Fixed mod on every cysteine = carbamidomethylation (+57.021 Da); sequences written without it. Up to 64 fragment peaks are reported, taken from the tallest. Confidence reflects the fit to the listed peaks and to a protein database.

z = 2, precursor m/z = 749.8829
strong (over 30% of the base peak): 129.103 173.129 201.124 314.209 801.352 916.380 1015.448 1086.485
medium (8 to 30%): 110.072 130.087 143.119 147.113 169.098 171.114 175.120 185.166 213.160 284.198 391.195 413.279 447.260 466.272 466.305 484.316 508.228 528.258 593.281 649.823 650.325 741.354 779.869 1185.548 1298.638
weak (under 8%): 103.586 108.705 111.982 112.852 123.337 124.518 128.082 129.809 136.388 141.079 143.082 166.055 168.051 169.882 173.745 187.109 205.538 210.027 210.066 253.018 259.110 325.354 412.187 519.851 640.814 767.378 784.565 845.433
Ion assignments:
m/z 175.120: y1 +R
m/z 391.195: y3 +SE
m/z 528.258: y4 +H
m/z 801.352: y7 +GSE
m/z 916.380: y8 +D
m/z 1015.448: y9 +V
m/z 508.228: y9^2+
m/z 1086.485: y10 +A
m/z 1185.548: y11 +V
m/z 593.281: y11^2+
m/z 1298.638: y12 +L
m/z 649.823: y12^2+
m/z 201.124: b2 +TV
m/z 314.209: b3 +L
m/z 413.279: b4 +V
m/z 484.316: b5 +A
m/z 640.814: y12-H2O^2+
m/z 466.305: b5-H2O
m/z 173.129: a2
m/z 143.119: int. VA-CO
m/z 171.114: int. VA
m/z 185.166: int. VL-CO
m/z 213.160: int. VL
m/z 284.198: int. LVA
m/z 110.072: immonium H
m/z 650.325: y12^2+ iso1
Rank 1: TVLVAVDGSEHSER
Chance of being right: 0.99
Modifications: none; Calculated monoisotopic mass: 1497.7423 Da; Mass error: +5.9 ppm; Share of listed intensity explained: 71%; Neutral mass: 1497.751 Da

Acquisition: Peptides were generated by digestion with trypsin. Data were collected with HCD fragmentation on Q Exactive.